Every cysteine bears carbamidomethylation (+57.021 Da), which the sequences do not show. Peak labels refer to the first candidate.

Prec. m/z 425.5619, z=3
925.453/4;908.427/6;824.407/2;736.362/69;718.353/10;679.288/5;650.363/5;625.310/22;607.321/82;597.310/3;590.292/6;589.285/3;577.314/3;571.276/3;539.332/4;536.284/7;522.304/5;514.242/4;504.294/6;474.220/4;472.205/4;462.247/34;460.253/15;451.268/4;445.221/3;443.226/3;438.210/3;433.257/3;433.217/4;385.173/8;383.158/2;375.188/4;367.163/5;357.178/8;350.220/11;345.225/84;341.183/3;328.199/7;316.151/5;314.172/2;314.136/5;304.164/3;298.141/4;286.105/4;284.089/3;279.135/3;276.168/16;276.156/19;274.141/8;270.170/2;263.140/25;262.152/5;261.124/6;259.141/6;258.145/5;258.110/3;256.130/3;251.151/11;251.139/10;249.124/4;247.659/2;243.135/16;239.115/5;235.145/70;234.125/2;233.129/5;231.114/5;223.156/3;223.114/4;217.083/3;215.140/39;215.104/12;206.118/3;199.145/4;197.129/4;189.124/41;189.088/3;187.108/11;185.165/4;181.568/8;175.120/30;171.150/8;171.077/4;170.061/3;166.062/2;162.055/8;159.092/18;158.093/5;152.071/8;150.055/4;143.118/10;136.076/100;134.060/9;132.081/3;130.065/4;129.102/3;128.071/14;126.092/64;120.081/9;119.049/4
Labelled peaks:
immonium Y	136.08
y(1)-NH3	158.09
immonium W	159.09
y(1)	175.12
a(2)	185.17
y(3)-NH3 2+	223.11
y(2)-NH3	259.14
y(2)	276.17
b(3)	350.22
b(4)-H2O	433.26
internal HTAQ	438.21
y(3)-NH3	445.22
b(4)	451.27
y(3)	462.25
b(5)-H2O	504.29
b(5)	522.30
y(4)	625.31
b(6)	650.36
y(6)	824.41
y(7)-NH3	908.43
y(7)	925.45
Best hit: VLHTAQYWTR
Confidence: near certain
Formula: C59H87N17O15
Calculated mass: 1273.6568 Da
Mass error: +5.6 ppm
Intensity explained: 25%
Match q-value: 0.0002
Residues whose order the peaks leave open: V1-H3

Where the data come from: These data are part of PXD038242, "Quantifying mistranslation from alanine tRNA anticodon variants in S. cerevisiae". Sample origin: Saccharomyces cerevisiae. Conditions of this sample: material: cells; medium: medium lacking leucine and uracil. The proteins were cleaved with trypsin. Spectra were acquired by HCD fragmentation; the instrument was Orbitrap Eclipse.